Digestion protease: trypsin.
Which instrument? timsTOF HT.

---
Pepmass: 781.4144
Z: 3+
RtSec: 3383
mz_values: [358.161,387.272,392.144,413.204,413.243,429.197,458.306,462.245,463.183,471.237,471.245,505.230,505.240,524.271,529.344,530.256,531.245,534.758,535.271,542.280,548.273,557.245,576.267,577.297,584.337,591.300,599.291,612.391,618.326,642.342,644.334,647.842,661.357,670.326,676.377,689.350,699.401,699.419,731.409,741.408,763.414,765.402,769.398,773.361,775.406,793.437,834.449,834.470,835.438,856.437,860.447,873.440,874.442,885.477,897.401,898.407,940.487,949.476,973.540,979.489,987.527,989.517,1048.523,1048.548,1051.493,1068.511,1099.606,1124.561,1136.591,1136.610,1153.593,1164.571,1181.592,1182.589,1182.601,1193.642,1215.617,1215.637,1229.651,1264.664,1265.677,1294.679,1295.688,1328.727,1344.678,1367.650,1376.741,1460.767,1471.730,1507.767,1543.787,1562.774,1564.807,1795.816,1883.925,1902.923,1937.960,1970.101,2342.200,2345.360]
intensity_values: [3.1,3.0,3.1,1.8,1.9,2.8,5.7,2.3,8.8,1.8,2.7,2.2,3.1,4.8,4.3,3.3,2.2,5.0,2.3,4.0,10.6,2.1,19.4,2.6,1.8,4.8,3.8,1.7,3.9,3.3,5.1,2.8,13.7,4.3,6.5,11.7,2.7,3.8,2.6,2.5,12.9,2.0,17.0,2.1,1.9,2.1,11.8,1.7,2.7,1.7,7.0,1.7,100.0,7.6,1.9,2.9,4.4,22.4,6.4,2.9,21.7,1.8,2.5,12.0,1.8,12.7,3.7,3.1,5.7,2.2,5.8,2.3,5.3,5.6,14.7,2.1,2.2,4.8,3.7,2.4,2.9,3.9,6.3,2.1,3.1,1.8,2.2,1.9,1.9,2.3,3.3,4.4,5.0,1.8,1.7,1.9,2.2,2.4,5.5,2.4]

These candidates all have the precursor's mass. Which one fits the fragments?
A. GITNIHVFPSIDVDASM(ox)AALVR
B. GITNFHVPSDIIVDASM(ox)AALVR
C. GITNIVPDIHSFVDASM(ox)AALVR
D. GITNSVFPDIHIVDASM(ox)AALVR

B
Matched b and y ions stand at 11 for A, 16 for B, 10 for C and 12 for D.

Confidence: near certain, 99%
Matched peaks:
387.272,y3
413.204,PSDI internal
458.306,y4
529.344,y5
534.758,b10²⁺
591.300,b11²⁺
647.842,b12²⁺
670.326,b6
676.377,y6
741.408,a7
763.414,y7
769.398,b7
775.406,precursor-H2O³⁺
834.449,y8
885.477,y9-CH4SO
949.476,y9
1048.548,y10
1051.493,b10-NH3
1068.511,b10
1153.593,a11
1164.571,b11-NH3
1181.592,b11
1182.589,b11 13C
1294.679,b12
1562.774,b15-NH3
1937.960,b19-H2O
2342.200,precursor
Probably co-isolated: IDAQYLELIGDWK (2+), giving y4 505.240, y5 618.326, y6 731.409, y7 860.447, y8 973.540, y9 1136.591